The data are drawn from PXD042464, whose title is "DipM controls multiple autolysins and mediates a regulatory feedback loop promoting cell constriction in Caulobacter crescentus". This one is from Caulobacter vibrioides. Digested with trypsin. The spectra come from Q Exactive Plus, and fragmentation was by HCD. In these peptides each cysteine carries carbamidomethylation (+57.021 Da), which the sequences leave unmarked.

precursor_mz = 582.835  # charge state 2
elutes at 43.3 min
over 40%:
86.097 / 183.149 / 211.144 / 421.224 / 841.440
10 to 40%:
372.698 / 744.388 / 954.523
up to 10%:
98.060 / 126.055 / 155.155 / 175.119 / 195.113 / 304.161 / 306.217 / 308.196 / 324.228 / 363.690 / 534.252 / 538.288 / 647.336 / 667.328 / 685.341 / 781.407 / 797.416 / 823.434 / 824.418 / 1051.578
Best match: IPIPPLTEER, probability 0.99
Mods: none | Calculated mass: 1163.6550 Da | Protein: Ribosome-recycling factor (frr, B8GWS0) | Residues: 103-112 | Measured neutral mass: 1163.655 Da | Order taken from the database: T7-E8
Annotation:
86.097 → Imm-L/I
175.119 → y1
183.149 → a2
195.113 → int PP
211.144 → b2
304.161 → y2
306.217 → b3-18
308.196 → int PIP
324.228 → b3
363.690 → y6-18(2+)
372.698 → y6(2+)
421.224 → y7(2+)
534.252 → y4
538.288 → int PPLTE
647.336 → y5
667.328 → int PPLTEE
744.388 → y6
823.434 → y7-18
824.418 → y7-17
841.440 → y7
954.523 → y8
1051.578 → y9